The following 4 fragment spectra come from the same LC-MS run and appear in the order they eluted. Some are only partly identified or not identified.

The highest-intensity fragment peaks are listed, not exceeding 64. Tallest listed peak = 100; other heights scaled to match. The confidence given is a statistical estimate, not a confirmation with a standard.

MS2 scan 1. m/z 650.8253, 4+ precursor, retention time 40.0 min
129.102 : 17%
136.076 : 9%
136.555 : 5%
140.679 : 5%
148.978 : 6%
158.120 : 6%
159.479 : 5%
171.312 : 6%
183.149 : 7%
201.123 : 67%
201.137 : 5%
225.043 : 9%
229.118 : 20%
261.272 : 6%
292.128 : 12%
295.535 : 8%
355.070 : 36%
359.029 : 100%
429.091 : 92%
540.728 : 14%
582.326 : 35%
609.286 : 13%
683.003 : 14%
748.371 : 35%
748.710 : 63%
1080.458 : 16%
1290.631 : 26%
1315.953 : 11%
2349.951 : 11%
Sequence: DLQPVKQENEKPLPENMDAFEK isolated at M+1
Estimated probability: 60%
Close rivals: none of these (confidence 40%)
Matched peaks:
609.286 y5
1080.458 y9
540.728 y9 2+
683.003 y17 3+
748.371 y19 3+
229.118 b2
129.102 y1-H2O
201.123 a2
582.326 int PVKQE
748.710 y19 3+ iso1

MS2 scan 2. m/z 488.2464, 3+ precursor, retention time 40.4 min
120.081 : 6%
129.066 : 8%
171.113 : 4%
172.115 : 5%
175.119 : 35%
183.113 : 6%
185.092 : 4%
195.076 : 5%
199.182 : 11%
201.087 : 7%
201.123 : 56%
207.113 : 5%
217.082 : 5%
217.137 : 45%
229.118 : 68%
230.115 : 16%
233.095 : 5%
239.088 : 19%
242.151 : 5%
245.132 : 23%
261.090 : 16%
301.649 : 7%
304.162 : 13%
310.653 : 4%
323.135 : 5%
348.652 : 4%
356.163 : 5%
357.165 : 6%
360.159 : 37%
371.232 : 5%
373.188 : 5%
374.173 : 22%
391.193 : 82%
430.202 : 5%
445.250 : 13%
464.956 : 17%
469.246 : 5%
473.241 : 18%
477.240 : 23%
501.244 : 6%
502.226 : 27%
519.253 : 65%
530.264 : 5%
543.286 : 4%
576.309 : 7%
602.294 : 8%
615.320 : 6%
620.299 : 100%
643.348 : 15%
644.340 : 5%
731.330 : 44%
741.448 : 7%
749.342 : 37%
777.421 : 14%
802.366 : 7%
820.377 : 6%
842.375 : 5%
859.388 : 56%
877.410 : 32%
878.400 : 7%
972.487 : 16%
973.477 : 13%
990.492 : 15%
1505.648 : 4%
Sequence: VEMLLGAETQSER
Estimated probability: 99%
Close rivals: none
Elemental formula: C60H103N17O23S
Calculated mass: 1461.7133 Da
Protein's organism: Homo sapiens
Order taken from the database: V1-E2, L5-G6
Matched peaks:
175.119 y1
304.162 y2
391.193 y3
519.253 y4
620.299 y5
310.653 y5 2+
749.342 y6
820.377 y7
990.492 y9
229.118 b2
360.159 b3
473.241 b4
643.348 b6
501.244 y4-H2O
502.226 y4-NH3
602.294 y5-H2O
301.649 y5-H2O 2+
731.330 y6-H2O
802.366 y7-H2O
859.388 y8-H2O
430.202 y8-H2O 2+
543.286 y10-H2O 2+
201.123 a2
445.250 a4
129.066 int GA
171.113 int LG
201.087 int AE
217.082 int SE
217.137 int ML-CO
230.115 int TQ
233.095 int EM-CO
242.151 int LGA
245.132 int ML
261.090 int EM
356.163 int EML-H2O
374.173 int EML

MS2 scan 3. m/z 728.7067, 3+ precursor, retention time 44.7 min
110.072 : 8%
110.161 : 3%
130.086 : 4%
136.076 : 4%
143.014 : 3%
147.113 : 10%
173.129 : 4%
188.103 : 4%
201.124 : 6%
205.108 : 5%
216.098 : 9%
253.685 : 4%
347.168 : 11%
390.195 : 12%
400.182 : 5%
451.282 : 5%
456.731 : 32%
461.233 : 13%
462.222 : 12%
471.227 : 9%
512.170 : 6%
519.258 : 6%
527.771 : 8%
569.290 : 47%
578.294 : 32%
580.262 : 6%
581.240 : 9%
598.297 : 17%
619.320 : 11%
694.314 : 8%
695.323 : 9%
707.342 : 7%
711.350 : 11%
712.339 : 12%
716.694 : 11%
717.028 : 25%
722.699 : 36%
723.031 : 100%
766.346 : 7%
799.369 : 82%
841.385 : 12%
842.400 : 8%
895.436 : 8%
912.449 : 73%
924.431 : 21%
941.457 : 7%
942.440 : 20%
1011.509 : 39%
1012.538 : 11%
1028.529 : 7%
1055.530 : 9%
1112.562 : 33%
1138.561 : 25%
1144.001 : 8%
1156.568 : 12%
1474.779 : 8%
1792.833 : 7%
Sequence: QSSASHLFTLTVLSNHANEK
Estimated probability: 99%
Close rivals: none
Elemental formula: C94H150N28O32
Calculated mass: 2183.0971 Da
Protein's organism: Homo sapiens
Order taken from the database: S3-L7, F8-L10, N18-E19
Matched peaks:
147.113 y1
390.195 y3
461.233 y4
598.297 y5
712.339 y6
799.369 y7
400.182 y7 2+
912.449 y8
456.731 y8 2+
1011.509 y9
1112.562 y10
1028.529 y19 2+
216.098 b2
711.350 b7
130.086 y1-NH3
695.323 y6-NH3
895.436 y8-NH3
581.240 b6-NH3
694.314 b7-NH3
347.168 b7-H2O 2+
841.385 b8-NH3
941.457 b9-H2O
942.440 b9-NH3
471.227 b9-H2O 2+
1055.530 b10-NH3
527.771 b10-H2O 2+
1156.568 b11-NH3
578.294 b11-H2O 2+
188.103 a2
722.699 prec-H2O 3+
723.031 prec-NH3 3+
173.129 int TV-CO
201.124 int TV
110.072 imm(H)

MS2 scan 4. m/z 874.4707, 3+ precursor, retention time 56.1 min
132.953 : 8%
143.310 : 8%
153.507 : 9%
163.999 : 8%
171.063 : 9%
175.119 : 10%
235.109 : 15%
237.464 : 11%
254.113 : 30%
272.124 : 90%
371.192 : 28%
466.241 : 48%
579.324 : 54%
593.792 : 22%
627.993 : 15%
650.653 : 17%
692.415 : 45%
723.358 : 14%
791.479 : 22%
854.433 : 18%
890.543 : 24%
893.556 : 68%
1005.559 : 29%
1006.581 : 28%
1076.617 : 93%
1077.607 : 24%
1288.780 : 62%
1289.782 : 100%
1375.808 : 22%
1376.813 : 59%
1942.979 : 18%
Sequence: SFTAKQPDELSLQVADVVLIYQR isolated at M+1
Estimated probability: 80%
Close rivals: none of these (confidence 20%)
Matched peaks:
175.119 y1
466.241 y3
579.324 y4
692.415 y5
791.479 y6
890.543 y7
1005.559 y8
1076.617 y9
235.109 b2
723.358 b13 2+
593.792 b11-H2O 2+

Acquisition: The sample material stems from Homo sapiens. Cleavage enzyme: trypsin. MS/MS fragmentation: HCD.